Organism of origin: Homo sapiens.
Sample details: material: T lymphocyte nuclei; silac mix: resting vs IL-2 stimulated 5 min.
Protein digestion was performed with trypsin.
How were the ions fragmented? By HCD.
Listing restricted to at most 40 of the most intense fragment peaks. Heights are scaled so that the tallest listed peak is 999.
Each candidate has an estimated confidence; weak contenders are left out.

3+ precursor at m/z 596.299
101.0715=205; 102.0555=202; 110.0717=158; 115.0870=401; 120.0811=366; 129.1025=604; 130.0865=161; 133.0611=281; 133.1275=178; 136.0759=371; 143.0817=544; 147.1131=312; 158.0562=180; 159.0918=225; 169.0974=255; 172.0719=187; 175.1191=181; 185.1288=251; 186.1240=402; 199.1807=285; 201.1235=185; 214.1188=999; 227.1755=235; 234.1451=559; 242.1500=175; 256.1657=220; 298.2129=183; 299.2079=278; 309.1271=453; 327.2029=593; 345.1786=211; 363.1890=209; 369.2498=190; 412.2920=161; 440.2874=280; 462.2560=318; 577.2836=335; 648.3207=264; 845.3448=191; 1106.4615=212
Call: AAALLLQN[Deamidated]DNNADVESK
Reliability: low, 45%
Alternatives: AAALLLQNDNN[Deamidated]ADVESK, very low, 25%; AAALLLQNDN[Deamidated]NADVESK, very low, 25%
Protein: Ankyrin-3 (ANK3, Q12955)
Location: 217-233
Protein's organism: Homo sapiens
Fragment matches (first sequence): b3 = 214.1188; y1-H2O = 129.1025; b4 = 327.2029; y2 = 234.1451; b2 = 143.0817; a3 = 186.1240; a2 = 115.0870; y5 = 577.2836; y4 = 462.2560; y1 = 147.1131; internal LL-CO = 199.1807; b5 = 440.2874; a4 = 299.2079; y6 = 648.3207; internal AL = 185.1288; internal LL = 227.1755; internal AAL = 256.1657; y10 = 1106.4615; y3-H2O = 345.1786; y3 = 363.1890; immonium Q = 101.0715; immonium E = 102.0555; internal AALL = 369.2498; internal ALL = 298.2129; internal LQ = 242.1500; a5 = 412.2920; y1-NH3 = 130.0865